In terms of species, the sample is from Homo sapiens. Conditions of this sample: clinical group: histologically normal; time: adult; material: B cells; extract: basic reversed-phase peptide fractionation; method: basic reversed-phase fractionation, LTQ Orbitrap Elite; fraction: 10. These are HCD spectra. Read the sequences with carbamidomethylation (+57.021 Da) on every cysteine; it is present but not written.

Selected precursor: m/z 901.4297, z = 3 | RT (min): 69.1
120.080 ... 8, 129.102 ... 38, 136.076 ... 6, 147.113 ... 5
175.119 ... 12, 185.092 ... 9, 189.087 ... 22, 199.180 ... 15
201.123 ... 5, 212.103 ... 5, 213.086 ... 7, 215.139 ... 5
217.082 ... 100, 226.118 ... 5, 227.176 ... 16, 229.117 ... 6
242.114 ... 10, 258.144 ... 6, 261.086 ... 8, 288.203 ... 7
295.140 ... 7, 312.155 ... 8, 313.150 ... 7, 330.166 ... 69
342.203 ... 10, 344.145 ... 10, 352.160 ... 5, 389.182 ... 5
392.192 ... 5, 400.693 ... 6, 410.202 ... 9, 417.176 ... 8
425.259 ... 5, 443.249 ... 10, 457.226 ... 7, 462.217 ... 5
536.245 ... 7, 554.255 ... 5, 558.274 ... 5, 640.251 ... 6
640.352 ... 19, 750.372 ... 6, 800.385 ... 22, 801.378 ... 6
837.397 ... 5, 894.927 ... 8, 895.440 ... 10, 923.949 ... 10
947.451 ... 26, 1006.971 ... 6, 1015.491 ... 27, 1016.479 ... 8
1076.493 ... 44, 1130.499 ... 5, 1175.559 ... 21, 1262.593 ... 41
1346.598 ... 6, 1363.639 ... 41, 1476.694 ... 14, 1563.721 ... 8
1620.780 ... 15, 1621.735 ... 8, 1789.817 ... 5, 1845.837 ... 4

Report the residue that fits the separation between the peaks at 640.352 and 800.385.
Delta = 160.033; match: cysteine (C) with carbamidomethylation (residue mass 160.031).

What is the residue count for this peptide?
Residue count: 26.

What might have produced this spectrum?
SELLDDPSGPAGSLTSVEFCGGTHLR
Confidence: very high

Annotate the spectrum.
120.080 (immonium F), 175.119 (y1), 185.092 (int PS), 189.087 (a2), 199.180 (int LL-28), 201.123 (int SL), 213.086 (int DP), 215.139 (int LT), 217.082 (b2), 226.118 (int GPA), 227.176 (int LL), 229.117 (int LD), 242.114 (int PSG), 258.144 (int GSL), 288.203 (y2), 312.155 (b3-18), 313.150 (int SGPA), 330.166 (b3), 342.203 (int LLD), 344.145 (int LDD), 400.693 (y7^2+), 410.202 (int PSGPA), 425.259 (y3), 443.249 (b4), 457.226 (int LLDD), 558.274 (b5), 640.352 (y6), 800.385 (y7), 947.451 (y8), 1006.971 (y20-17^2+), 1015.491 (y20^2+), 1076.493 (y9), 1175.559 (y10), 1262.593 (y11), 1363.639 (y12), 1620.780 (y15)

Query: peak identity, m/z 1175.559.
The ion at m/z 1175.559 is y10, corresponding to the last 10 residues (VEFCGGTHLR), charge 1+.